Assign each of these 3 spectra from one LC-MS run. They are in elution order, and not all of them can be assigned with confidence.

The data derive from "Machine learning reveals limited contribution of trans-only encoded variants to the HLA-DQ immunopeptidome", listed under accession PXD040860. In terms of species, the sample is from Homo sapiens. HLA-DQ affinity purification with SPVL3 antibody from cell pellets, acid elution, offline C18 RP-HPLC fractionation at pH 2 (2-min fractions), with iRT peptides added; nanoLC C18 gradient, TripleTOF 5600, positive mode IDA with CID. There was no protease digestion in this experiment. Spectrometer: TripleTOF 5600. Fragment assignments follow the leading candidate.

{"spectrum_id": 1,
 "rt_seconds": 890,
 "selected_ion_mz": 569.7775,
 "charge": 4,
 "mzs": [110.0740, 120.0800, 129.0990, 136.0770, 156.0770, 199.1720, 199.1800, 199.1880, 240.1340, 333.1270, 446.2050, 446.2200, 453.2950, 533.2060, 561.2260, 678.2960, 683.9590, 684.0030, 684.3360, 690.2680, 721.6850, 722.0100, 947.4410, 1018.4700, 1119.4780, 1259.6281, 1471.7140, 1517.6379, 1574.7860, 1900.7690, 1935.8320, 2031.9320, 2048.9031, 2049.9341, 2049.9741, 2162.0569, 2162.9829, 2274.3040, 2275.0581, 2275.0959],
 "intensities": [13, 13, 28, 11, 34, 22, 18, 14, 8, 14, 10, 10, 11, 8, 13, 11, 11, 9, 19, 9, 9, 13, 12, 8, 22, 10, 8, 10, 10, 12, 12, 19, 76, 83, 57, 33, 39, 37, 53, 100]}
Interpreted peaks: nothing assigned
Potential peptides: not identified
Precursor neutral mass: 2275.081 Da

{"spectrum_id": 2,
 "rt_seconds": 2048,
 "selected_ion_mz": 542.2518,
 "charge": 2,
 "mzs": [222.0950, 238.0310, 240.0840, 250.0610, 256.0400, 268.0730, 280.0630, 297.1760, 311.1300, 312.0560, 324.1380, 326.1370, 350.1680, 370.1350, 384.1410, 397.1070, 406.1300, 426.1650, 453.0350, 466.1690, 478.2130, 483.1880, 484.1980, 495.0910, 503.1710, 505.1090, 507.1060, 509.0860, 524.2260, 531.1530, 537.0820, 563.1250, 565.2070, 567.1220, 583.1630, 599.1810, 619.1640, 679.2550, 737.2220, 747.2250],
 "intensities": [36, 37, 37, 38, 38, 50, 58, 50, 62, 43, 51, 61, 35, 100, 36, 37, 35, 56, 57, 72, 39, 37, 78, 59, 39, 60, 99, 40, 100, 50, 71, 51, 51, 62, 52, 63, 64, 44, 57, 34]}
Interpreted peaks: nothing assigned
Potential peptides: no peptide assigned
Precursor neutral mass: 1082.489 Da

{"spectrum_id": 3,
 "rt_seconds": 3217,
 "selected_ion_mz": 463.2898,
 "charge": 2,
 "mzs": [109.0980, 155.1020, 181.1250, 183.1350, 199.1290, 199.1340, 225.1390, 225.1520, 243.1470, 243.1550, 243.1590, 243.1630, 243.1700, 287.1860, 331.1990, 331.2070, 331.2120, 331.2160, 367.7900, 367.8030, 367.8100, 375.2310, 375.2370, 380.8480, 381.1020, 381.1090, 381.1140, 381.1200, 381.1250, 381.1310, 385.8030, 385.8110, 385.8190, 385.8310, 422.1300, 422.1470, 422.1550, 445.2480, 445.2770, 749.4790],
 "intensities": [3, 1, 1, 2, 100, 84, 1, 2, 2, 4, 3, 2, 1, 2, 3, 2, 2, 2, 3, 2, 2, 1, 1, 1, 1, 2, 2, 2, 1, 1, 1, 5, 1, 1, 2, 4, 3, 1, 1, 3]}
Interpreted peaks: nothing assigned
Potential peptides: not identified
Precursor neutral mass: 924.565 Da